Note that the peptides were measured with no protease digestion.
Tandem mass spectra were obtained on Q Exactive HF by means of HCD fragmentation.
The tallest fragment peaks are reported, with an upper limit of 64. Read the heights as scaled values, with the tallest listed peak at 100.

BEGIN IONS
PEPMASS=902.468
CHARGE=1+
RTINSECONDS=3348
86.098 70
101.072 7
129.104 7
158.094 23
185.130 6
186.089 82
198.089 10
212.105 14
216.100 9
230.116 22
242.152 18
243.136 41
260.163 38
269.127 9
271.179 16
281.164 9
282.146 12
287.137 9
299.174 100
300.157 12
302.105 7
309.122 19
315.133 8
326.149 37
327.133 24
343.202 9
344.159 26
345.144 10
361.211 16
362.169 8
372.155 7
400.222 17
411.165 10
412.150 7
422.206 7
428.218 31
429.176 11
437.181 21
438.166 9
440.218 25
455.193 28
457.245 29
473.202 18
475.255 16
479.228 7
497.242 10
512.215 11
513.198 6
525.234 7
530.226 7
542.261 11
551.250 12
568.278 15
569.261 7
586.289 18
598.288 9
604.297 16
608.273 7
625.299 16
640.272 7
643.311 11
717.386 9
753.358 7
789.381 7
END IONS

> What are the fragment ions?
86.098 is imm. L/I; 101.072 is imm. Q; 158.094 is a2; 185.130 is internal AI; 186.089 is b2; 198.089 is internal GGT-H2O; 212.105 is internal TQ-H2O; 216.100 is internal GGT; 230.116 is internal TQ; 242.152 is y2-H2O; 243.136 is internal IE; 260.163 is y2; 269.127 is internal GTQ-H2O; 271.179 is a3; 282.146 is internal IEG-H2O; 287.137 is internal GTQ; 299.174 is b3; 300.157 is internal IEG; 343.202 is y3-H2O; 344.159 is internal GGTQ; 345.144 is internal EGGT; 361.211 is y3; 400.222 is y4-H2O; 428.218 is b4; 457.245 is y5-H2O; 475.255 is y5; 525.234 is b6-NH3; 542.261 is b6; 586.289 is y6-H2O; 604.297 is y6; 625.299 is b7-H2O; 643.311 is b7; 717.386 is y7; 753.358 is b8-H2O

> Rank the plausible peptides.
  NAIEGGTQL	0.99

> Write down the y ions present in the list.
y2, y3, y5, y6 and y7.